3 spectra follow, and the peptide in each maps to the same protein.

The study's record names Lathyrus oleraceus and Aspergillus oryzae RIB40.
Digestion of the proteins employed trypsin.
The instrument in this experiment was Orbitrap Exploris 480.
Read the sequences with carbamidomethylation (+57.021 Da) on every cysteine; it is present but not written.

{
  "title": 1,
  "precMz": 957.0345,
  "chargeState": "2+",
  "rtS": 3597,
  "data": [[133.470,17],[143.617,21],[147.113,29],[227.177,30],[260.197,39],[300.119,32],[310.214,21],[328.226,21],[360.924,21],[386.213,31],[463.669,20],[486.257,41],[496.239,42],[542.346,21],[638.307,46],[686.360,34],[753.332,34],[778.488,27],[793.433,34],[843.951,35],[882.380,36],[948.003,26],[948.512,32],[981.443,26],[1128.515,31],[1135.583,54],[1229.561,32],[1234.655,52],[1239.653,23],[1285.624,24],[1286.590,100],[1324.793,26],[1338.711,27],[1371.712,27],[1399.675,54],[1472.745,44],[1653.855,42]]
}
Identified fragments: 147.113 (y1) | 260.197 (y2) | 1135.583 (y11) | 1234.655 (y12) | 1371.712 (y13) | 686.360 (y13 2+) | 1472.745 (y14) | 793.433 (y15 2+) | 843.951 (y16 2+) | 227.177 (b2) | 328.226 (b3) | 542.346 (b5) | 778.488 (b7) | 1239.653 (b12) | 1338.711 (b13) | 1653.855 (b16) | 310.214 (b3-H2O) | 948.512 (precursor-NH3 2+)
Top candidate: IITITHVDTSTGVLSDIK - high

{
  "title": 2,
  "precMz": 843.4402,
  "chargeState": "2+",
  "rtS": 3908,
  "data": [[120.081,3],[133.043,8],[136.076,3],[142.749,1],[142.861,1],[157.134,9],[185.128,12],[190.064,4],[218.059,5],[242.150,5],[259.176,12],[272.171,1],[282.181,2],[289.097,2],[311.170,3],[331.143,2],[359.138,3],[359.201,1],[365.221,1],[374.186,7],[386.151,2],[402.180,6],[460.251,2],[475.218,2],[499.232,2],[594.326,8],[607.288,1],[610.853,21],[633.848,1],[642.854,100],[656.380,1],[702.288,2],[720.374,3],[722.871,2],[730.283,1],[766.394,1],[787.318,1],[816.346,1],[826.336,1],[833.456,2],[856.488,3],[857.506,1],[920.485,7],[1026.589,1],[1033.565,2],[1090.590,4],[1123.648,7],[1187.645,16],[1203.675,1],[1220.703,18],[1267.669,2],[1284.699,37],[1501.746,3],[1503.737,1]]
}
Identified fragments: 272.171 (y2) | 359.201 (y3) | 460.251 (y4) | 607.288 (y5) | 720.374 (y6) | 833.456 (y7) | 920.485 (y8) | 1033.565 (y9) | 1090.590 (y10) | 1187.645 (y11) | 594.326 (y11 2+) | 1284.699 (y12) | 642.854 (y12 2+) | 722.871 (y13 2+) | 1501.746 (y14) | 185.128 (b2) | 242.150 (b3) | 402.180 (b4) | 499.232 (b5) | 766.394 (b8) | 856.488 (y8-CH4SO) | 1026.589 (y10-CH4SO) | 1123.648 (y11-CH4SO) | 1220.703 (y12-CH4SO) | 1267.669 (y12-NH3) | 610.853 (y12-CH4SO 2+) | 633.848 (y12-H2O 2+) | 157.134 (a2) | 374.186 (a4) | 190.064 (internal GC-CO) | 218.059 (internal GC) | 331.143 (internal IGC) | 365.221 (internal PPGL) | 133.043 (C(cam) immonium)
Top candidate: AIGCPPGLSILM[+15.9949]TSPR - high

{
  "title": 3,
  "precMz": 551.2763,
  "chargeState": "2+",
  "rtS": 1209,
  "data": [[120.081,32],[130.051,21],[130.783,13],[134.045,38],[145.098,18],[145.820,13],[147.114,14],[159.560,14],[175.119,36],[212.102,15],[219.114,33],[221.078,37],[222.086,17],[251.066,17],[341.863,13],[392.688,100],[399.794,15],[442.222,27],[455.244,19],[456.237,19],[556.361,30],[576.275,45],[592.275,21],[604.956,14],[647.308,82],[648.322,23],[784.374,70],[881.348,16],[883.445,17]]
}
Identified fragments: 175.119 (y1) | 576.275 (y5) | 647.308 (y6) | 784.374 (y7) | 392.688 (y7 2+) | 883.445 (y8) | 442.222 (y8 2+) | 219.114 (b2) | 455.244 (b4) | 120.081 (F immonium)
Top candidate: FAVHAQASDR - high

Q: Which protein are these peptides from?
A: alanine--glyoxylate transaminase (AO090012000926, Q2UBN8, Aspergillus oryzae).

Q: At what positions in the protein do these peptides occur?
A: IITITHVDTSTGVLSDIK (204-221), AIGCPPGLSILMTSPR (266-281), FAVHAQASDR (345-354).

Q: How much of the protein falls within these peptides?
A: Residue count: 44 covered of 453 total (10%).